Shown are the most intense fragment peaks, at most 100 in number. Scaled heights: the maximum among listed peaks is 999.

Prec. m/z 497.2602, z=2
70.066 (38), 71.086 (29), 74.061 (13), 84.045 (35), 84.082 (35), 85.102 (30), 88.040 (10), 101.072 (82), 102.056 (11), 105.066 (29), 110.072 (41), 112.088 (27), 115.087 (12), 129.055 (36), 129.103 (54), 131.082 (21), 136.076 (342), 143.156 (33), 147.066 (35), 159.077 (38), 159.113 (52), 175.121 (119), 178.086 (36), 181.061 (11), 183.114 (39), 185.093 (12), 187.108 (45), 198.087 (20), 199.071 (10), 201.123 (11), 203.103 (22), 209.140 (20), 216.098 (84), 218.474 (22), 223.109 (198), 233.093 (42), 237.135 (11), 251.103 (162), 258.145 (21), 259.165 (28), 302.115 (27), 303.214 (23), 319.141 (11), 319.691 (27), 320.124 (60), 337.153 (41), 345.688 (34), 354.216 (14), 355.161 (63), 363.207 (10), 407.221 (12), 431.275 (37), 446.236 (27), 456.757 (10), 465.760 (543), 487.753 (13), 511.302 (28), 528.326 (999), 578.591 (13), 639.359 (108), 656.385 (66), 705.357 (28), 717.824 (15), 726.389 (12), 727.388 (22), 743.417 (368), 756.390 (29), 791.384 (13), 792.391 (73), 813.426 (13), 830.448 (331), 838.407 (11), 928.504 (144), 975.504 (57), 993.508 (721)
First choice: YSSQPGAKR
Reliability: 99%
Bonds covered: 7 of 8; Organism: Homo sapiens; Measured neutral mass: 992.506 Da; Order not fixed by the main ion series: G6-A7
Explained peaks:
y(5)+: 528.326
precursor+: 993.508
y(7)+: 743.417
Imm-Y: 136.076
y(8)+: 830.448
a(2)+: 223.109
b(2)+: 251.103
y(1)+: 175.121
y(6)-NH3+: 639.359
internal-SQ: 216.098
Imm-Q: 101.072
y(6)+: 656.385
b(3)-H2O+: 320.124
b(2)-H2O+: 233.093
Imm-P: 70.066
y(4)+: 431.275
Imm-Q-NH3: 84.045
Imm-K-NH3: 84.082
y(5)-NH3+: 511.302
Imm-R-NH3: 112.088
y(2)+: 303.214
internal-SQ-H2O: 198.087
internal-PGAK: 354.216
y(8)-NH3+: 813.426
y(7)-NH3+: 726.389
y(7)-H2O++: 363.207

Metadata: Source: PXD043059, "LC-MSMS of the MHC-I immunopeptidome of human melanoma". Species sampled: Homo sapiens. Sample conditions: extract: MHC class I immunoprecipitated peptides. Prep note: protease digestion skipped. What were the spectra measured on? orbitrap.